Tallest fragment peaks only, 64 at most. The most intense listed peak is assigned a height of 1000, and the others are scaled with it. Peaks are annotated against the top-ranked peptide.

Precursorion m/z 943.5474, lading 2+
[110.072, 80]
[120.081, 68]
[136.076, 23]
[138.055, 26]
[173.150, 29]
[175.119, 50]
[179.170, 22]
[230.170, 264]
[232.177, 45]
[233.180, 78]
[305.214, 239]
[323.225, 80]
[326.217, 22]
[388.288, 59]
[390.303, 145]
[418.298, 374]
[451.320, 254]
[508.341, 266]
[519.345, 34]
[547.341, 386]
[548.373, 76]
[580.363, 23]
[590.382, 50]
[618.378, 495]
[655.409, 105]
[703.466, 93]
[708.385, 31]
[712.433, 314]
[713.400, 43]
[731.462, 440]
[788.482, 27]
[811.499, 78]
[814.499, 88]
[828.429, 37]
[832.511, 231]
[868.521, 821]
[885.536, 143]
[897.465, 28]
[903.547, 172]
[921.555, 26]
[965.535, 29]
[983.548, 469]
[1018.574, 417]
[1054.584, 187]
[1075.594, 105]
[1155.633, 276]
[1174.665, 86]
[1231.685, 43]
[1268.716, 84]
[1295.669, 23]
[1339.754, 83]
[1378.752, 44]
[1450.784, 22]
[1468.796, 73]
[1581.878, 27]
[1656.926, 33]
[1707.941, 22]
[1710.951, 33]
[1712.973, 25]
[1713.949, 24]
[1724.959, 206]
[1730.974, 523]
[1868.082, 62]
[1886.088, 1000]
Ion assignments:
120.081	imm. F
305.214	intact tag
390.303	a1
418.298	b1
451.320	y1
508.341	y2
519.345	a2
547.341	b2
590.382	a3
618.378	b3
655.409	y3
703.466	a4
712.433	y4
731.462	b4
811.499	y5
814.499	b5-H2O
832.511	b5
868.521	y6
885.536	b6-H2O
903.547	b6
983.548	y7
1018.574	b7
1054.584	y8
1075.594	b8
1155.633	y9
1174.665	b9
1231.685	b10
1268.716	y10
1339.754	y11
1378.752	b11
1450.784	y12-H2O
1468.796	y12
1886.088	parent
Top hit: (+304.21)-LEAITAN(+0.98)GVGFGK(+304.21) [99%]
Mods: a TMTpro tag on the N-terminus, deamidation on N7 and a TMTpro tag on K13; Formula: C73[13C]14H142N16[15N]4O25; Precursor error: -0.2 ppm; Intensity explained: 79%; Bond coverage: 12 of 12; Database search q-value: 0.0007; Protein: Transforming growth factor beta receptor type 3 isoform X1 (TGFBR3, A0A9F2KWS4); Taxon: Python bivittatus; Measured neutral mass: 1885.080 Da; Residues the ladder does not order: none

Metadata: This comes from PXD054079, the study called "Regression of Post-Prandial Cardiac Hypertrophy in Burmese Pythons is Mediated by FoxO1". The biological source of the sample is Python bivittatus. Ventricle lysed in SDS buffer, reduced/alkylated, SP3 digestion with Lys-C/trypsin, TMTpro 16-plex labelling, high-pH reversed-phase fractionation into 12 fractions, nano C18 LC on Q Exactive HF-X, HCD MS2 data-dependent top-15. Conditions of this sample: material: heart ventricle tissue; mixed: pooled feeding timepoints (TMT multiplex). The digesting enzyme was trypsin. The mass spectrometer used for acquisition was Q Exactive HF-X. Note that fragments of known charge are reported as if singly charged.